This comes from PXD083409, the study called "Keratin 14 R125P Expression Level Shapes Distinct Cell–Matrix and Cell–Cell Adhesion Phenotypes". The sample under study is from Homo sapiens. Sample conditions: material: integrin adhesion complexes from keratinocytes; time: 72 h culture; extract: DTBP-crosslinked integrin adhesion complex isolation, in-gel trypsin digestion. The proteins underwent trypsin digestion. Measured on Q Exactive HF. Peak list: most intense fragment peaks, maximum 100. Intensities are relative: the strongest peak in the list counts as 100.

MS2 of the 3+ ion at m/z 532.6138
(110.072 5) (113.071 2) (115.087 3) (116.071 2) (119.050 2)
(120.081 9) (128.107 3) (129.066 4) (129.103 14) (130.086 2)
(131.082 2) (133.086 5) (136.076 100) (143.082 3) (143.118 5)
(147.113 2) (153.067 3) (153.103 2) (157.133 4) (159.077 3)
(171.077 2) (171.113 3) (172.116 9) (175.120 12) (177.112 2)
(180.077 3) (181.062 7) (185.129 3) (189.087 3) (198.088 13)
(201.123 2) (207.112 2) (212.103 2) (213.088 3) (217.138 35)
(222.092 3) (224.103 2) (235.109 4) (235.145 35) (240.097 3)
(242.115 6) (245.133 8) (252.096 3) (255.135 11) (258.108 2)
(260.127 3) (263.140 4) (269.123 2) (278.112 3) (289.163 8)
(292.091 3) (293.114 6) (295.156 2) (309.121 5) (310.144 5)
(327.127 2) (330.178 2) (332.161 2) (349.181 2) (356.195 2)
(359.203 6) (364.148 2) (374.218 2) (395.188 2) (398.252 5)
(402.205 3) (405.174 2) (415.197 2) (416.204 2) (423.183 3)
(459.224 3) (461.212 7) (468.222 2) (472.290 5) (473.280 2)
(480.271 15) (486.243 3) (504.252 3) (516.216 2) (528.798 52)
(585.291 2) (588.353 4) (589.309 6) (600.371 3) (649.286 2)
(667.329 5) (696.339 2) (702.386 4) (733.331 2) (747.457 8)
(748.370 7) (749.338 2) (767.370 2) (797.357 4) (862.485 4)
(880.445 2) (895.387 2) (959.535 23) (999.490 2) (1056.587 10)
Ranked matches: {"YVGGYPPDFKLPSR": "99%"}
Mods: none
Chemical formula: C76H110N18O20
Theoretical neutral mass: 1594.8144 Da
Precursor error: +3.2 ppm
Share of listed intensity explained: 49%
Backbone bonds with an ion: 8 of 13
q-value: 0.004
Protein match: Laminin subunit alpha-3 (LAMA3, Q16787)
Species: Homo sapiens
Measured neutral mass: 1594.820 Da
Cleavage: one end was not made by the enzyme
Fragment ions: 120.081: F immonium, 136.076: Y immonium, 175.120: y1, 213.088: internal-PD, 235.145: a2, 245.133: b2-H2O, 263.140: b2, 278.112: internal-GGY, 310.144: internal-PPD, 359.203: y3, 415.197: internal-GYPP, 472.290: y4, 480.271: y8²⁺, 528.798: y9²⁺, 747.457: y6, 862.485: y7, 959.535: y8, 1056.587: y9